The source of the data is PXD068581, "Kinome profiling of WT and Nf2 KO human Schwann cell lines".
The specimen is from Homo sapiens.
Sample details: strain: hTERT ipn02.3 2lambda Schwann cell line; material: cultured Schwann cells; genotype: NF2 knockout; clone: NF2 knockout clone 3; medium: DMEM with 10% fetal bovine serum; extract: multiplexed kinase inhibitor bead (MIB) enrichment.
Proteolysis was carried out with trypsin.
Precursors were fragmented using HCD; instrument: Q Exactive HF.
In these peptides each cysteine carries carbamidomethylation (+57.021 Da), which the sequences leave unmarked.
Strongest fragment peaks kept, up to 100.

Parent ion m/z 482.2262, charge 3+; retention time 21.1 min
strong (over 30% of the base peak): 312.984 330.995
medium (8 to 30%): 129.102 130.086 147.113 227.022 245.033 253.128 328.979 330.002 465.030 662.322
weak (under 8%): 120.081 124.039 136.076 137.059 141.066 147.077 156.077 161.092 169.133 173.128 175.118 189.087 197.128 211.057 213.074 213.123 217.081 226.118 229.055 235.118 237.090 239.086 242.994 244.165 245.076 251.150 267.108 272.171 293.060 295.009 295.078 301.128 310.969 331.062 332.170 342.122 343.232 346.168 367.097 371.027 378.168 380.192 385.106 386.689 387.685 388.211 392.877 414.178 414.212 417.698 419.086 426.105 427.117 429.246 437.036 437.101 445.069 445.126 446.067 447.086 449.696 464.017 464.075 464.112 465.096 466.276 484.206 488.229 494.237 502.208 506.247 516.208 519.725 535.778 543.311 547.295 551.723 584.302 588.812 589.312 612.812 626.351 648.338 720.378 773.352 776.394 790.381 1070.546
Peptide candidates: {"GM[Oxidation]HYLHM[Oxidation]EAPVK": "high"}
Molecular formula: C63H97N17O18S2 | Calculated monoisotopic mass: 1443.6639 Da | Error: -4.9 ppm | Explained intensity: 16% | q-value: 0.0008 | Protein: Mitogen-activated protein kinase kinase kinase 20 (MAP3K20, Q9NYL2) | Position in protein: 117-128 | Organism: Homo sapiens | Residues the ladder does not order: G1-H3, Y4-L5, P10-V11
Peak annotations:
| m/z | ion |
|---|---|
| 147.113 | y1 +K |
| 343.232 | y3 +PV |
| 543.311 | y5 +EA |
| 414.212 | y7^2 +HM[Oxidation] |
| 342.122 | b3 +GM[Oxidation]H |
| 378.168 | b6^2 +YLH |
| 516.208 | b8^2 +M[Oxidation]E |
| 551.723 | b9^2 +A |
| 129.102 | y1-H2O |
| 130.086 | y1-NH3 |
| 626.351 | y6-CH4SO |
| 141.066 | b2-CH4SO |
| 136.076 | imm(Y) |